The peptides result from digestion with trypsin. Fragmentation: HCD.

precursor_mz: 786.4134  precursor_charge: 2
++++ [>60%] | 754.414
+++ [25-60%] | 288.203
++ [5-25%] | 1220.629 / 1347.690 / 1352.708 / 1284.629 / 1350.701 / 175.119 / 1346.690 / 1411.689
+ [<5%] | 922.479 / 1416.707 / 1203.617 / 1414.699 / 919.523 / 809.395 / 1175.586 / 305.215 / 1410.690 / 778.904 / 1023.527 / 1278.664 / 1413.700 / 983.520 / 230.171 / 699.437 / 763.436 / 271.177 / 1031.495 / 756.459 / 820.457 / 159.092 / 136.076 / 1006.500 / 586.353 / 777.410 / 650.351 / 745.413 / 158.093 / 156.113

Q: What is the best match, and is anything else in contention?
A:
1. [+304.2071]-PM[+15.9949]TLGYWDIR (very strong)

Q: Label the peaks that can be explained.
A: 136.076 = Imm-Y, 158.093 = y1-NH3, 159.092 = Imm-W, 175.119 = y1, 271.177 = y2-NH3, 288.203 = y2, 305.215 = intact tag, 586.353 = b3-CH4SO, 650.351 = b3, 699.437 = b4-CH4SO, 754.414 = precursor-CH4SO^2, 756.459 = b5-CH4SO, 763.436 = b4, 777.410 = precursor-H2O^2, 809.395 = y6, 820.457 = b5, 919.523 = b6-CH4SO, 922.479 = y7, 983.520 = b6, 1006.500 = y8-NH3, 1023.527 = y8, 1220.629 = b8-CH4SO, 1284.629 = b8

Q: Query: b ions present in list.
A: b3, b4, b5, b6 and b8.

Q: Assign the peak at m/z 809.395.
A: It is y6 at m/z 809.395: the last 6 residues (GYWDIR), charge 1+.

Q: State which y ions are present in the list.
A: y1, y2, y6, y7 and y8.

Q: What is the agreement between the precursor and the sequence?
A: Using the theoretical m/z of 786.4142, one obtains an error of -1.0 ppm.